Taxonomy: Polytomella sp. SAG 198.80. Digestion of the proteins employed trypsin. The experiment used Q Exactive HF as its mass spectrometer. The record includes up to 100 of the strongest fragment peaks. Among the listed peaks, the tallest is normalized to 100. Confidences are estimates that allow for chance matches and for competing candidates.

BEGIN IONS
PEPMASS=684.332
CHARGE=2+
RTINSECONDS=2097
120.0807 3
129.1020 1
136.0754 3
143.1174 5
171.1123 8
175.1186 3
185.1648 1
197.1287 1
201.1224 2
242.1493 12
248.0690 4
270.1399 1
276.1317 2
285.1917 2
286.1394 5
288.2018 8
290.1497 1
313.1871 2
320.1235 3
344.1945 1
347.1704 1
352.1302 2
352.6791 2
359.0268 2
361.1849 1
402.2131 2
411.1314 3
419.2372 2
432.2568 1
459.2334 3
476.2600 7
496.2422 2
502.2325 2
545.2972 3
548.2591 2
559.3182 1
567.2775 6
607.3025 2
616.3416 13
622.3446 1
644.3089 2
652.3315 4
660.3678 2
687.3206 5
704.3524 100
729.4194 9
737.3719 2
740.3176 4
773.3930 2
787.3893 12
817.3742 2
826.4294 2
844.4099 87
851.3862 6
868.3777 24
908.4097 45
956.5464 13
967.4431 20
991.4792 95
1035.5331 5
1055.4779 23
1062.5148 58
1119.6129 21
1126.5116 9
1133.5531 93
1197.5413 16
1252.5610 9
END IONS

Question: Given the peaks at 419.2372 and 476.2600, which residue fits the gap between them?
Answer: Subtraction gives 57.0228, which matches the residue mass of glycine (G) (57.0215).

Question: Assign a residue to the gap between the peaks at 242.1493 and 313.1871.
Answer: The spacing comes out at 71.0378. That corresponds to alanine (A), residue mass 71.0371.

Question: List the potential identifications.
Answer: AVAAFGM(+15.99)PMGPFR
Confidence: 0.99

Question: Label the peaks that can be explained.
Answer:
m/z 704.3524: y6
m/z 991.4792: y9-64
m/z 1133.5531: y11-64
m/z 844.4099: y8-64
m/z 1062.5148: y10-64
m/z 908.4097: y8
m/z 1055.4779: y9
m/z 1197.5413: y11
m/z 787.3893: y7-64
m/z 242.1493: b3
m/z 1126.5116: y10
m/z 171.1123: b2
m/z 476.2600: y4
m/z 851.3862: y7
m/z 687.3206: y6-17
m/z 143.1174: a2
m/z 652.3315: parent-64^2+
m/z 175.1186: y1
m/z 459.2334: y4-17
m/z 120.0807: imm(F)
m/z 607.3025: y5
m/z 313.1871: b4
m/z 402.2131: y3-17
m/z 419.2372: y3
m/z 276.1317: internal AFG
m/z 352.6791: y6^2+
m/z 352.1302: internal FGM(+15.99)
m/z 285.1917: a4
m/z 290.1497: internal AAF
m/z 347.1704: internal AAFG

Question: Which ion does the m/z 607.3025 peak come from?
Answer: The signal at m/z 607.3025 is annotated y5: the last 5 residues (MGPFR), charge 1+.